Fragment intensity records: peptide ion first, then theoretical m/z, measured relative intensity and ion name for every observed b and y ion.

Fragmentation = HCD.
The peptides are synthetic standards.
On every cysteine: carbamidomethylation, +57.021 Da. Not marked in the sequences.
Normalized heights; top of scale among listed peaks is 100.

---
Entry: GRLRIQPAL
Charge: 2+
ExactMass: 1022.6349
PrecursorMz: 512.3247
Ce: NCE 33
m_z: [300.192,362.732,446.777,810.520]
i: [100.0,50.0,50.0,25.0]
annotation: ["y_3","b_6++","b_8++","y_7"]

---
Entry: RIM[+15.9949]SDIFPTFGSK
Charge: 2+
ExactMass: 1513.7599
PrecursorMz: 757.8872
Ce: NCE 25
m_z: [147.113,234.145,291.166,438.235,539.282,619.287,636.335,641.318,684.834,732.371,783.404,879.439,896.488,976.492,1077.540,1224.608,1281.630,1368.662]
i: [17.7,17.7,41.8,34.2,10.1,38.0,81.0,7.6,2.5,22.8,15.2,100.0,32.9,2.5,29.1,24.0,15.2,16.5]
annotation: ["y_1","y_2","y_3","y_4","y_5","b_5","y_6","b_11++","b_12++","b_6","y_7","b_7","y_8","b_8","b_9","b_10","b_11","b_12"]

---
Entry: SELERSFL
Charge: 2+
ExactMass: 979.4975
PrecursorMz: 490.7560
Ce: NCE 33
m_z: [132.102,217.082,279.170,330.166,382.719,522.303,615.310,651.346,702.342,764.430,849.410,893.473]
i: [11.0,41.0,3.0,2.0,1.0,14.0,5.0,43.0,8.0,100.0,8.0,4.0]
annotation: ["y_1","b_2","y_2","b_3","y_6++","y_4","b_5","y_5","b_6","y_6","b_7","y_7"]

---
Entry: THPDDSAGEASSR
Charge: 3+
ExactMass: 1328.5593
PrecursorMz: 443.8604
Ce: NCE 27
m_z: [175.119,239.114,262.151,349.183,420.220,549.263,566.221,606.284,653.253,724.290,781.311,910.354]
i: [10.0,23.0,8.0,43.0,100.0,13.0,9.0,66.0,30.0,12.0,16.0,9.0]
annotation: ["y_1","b_2","y_2","y_3","y_4","y_5","b_5","y_6","b_6","b_7","b_8","b_9"]

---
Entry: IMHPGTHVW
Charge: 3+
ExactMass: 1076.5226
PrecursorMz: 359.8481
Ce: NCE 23
m_z: [191.599,205.097,245.132,304.166,348.677,382.191,387.689,417.206,437.224,441.224,482.727,599.294,637.313,696.346,774.372,833.405]
i: [2.0,21.0,1.0,10.0,26.0,14.0,19.0,14.0,5.0,1.0,100.0,4.0,2.0,86.0,8.0,1.0]
annotation: ["b_3++","y_1","b_2","y_2","y_6++","b_3","b_7++","y_7++","b_8++","y_3","y_8++","y_5","b_6","y_6","b_7","y_7"]

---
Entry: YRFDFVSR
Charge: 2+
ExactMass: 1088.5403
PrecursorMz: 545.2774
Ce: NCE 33
m_z: [175.119,262.151,320.172,463.746,508.288,582.267,623.315,729.336,770.383,828.404,915.436]
i: [100.0,11.1,22.2,11.1,100.0,88.9,33.3,44.4,88.9,33.3,22.2]
annotation: ["y_1","y_2","b_2","y_7++","y_4","b_4","y_5","b_5","y_6","b_6","b_7"]

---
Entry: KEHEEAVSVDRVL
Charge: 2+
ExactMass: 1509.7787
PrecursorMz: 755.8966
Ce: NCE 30
m_z: [258.145,387.271,395.204,502.298,524.246,601.367,627.328,640.815,653.289,688.399,690.349,691.849,724.326,787.467,823.394,858.504,910.427,987.547,1009.495,1116.589,1124.522,1253.648,1382.691]
i: [5.0,19.0,16.0,6.0,14.0,5.0,100.0,14.0,10.0,33.0,12.0,14.0,9.0,18.0,11.0,23.0,2.0,27.0,1.0,26.0,4.0,8.0,2.0]
annotation: ["b_2","y_3","b_3","y_4","b_4","y_5","y_11++","b_11++","b_5","y_6","b_12++","y_12++","b_6","y_7","b_7","y_8","b_8","y_9","b_9","y_10","b_10","y_11","y_12"]

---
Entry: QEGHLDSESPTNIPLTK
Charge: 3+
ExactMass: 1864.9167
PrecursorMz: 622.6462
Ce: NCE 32
m_z: [147.113,248.160,258.108,340.654,361.245,384.170,442.266,448.691,452.189,458.297,485.782,492.207,540.733,565.273,571.381,591.257,680.300,685.424,767.332,786.472,883.525,896.374,970.557,983.406]
i: [11.0,22.0,3.0,1.0,4.0,2.0,51.0,4.0,5.0,100.0,5.0,3.0,1.0,5.0,12.0,1.0,4.0,22.0,4.0,27.0,32.0,8.0,7.0,11.0]
annotation: ["y_1","y_2","b_2","b_6++","y_3","b_7++","y_8++","b_8++","b_4","y_4","y_9++","b_9++","b_10++","b_5","y_5","b_11++","b_6","y_6","b_7","y_7","y_8","b_8","y_9","b_9"]

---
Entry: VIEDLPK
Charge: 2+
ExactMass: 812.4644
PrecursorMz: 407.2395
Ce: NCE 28
m_z: [147.113,213.160,244.166,357.250,357.705,457.229,472.277,601.319,714.403]
i: [6.0,21.0,80.0,17.0,5.0,2.0,12.0,100.0,40.0]
annotation: ["y_1","b_2","y_2","y_3","y_6++","b_4","y_4","y_5","y_6"]

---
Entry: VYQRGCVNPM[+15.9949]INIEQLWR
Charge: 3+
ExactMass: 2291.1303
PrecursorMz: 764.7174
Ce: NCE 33
m_z: [175.119,263.139,361.198,474.282,489.235,537.761,602.341,611.279,658.345,731.383,764.351,764.901,844.468,863.419,951.477,958.510,977.462,1015.507,1071.595,1218.630,1221.550,1315.683]
i: [12.0,3.0,10.0,5.0,14.0,12.0,15.0,6.0,24.0,37.0,14.0,6.0,22.0,16.0,2.0,55.0,100.0,2.0,36.0,4.0,4.0,5.0]
annotation: ["y_1","b_2","y_2","y_3","b_8++","b_9++","y_4","b_10++","y_10++","y_5","b_6","y_12++","y_6","b_7","y_15++","y_7","b_8","y_16++","y_8","y_9","b_10","y_10"]

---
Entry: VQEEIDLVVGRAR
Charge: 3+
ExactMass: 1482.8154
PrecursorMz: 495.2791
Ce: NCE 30
m_z: [175.119,228.134,329.211,357.177,385.753,443.267,459.279,499.809,558.347,564.330,619.841,628.852,657.415,692.881,770.500]
i: [2.0,11.0,1.0,1.0,19.0,10.0,1.0,13.0,2.0,21.0,12.0,100.0,1.0,22.0,1.0]
annotation: ["y_1","b_2","y_6++","b_3","y_7++","y_8++","y_4","y_9++","y_5","y_10++","b_11++","y_11++","y_6","y_12++","y_7"]